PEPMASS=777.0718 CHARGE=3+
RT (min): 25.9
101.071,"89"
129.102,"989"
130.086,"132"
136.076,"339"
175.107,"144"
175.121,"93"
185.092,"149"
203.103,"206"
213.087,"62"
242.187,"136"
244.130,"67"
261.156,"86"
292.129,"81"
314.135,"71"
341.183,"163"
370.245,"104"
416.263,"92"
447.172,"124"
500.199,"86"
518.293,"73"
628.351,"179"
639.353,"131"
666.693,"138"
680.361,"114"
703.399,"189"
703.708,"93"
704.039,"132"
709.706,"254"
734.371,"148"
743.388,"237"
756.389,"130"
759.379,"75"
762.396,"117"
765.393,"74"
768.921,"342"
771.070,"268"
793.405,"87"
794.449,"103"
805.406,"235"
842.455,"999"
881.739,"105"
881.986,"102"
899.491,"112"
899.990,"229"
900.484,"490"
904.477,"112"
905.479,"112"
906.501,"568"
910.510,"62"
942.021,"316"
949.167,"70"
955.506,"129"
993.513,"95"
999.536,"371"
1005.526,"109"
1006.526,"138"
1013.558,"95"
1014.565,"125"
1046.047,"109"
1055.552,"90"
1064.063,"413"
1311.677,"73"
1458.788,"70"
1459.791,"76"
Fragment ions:
101.07,immonium Q
136.08,immonium Y
175.11,a2
175.12,y1
185.09,b2-H2O
203.10,b2
314.14,b3-H2O
416.26,y4
447.17,b4
500.20,b5-H2O
639.35,y11++
666.69,y17+++
703.40,y12++
709.71,y18+++
743.39,y19+++
768.92,y13++
771.07,prec-H2O+++
842.46,y14++
906.50,y15++
942.02,y16++
999.54,y17++
1055.55,y18-NH3++
1064.06,y18++
What it could be:
- TTEDAKFMKAQTRYLEAVAR (confidence 99%)
PTMs: none
Molecular formula: C101H165N29O32S
Calculated mass: 2328.1896 Da
Mass error: +1.7 ppm
Share of listed intensity explained: 50%
Taxon: Akkermansia muciniphila
Probably co-isolated: LKQLTDSNIYQPDKPLEITVATDKENK/4 at m/z 776.17, with b2 242.19, y2 261.16, b3 370.25, y4 518.29, y6 734.37, y7 805.41, b8 900.48, y8 904.48, y9 1005.53, b9 1013.56

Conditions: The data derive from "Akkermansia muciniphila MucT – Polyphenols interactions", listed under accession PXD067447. Organism of origin: Akkermansia muciniphila ATCC BAA-835. Recorded for this sample: strain: MucT (ATCC BAA-835); material: cells; medium: basal medium; treatment: vehicle control; time: 21 h. The peptides come from proteins digested with trypsin. MS/MS on Orbitrap Exploris 480, fragmentation by HCD.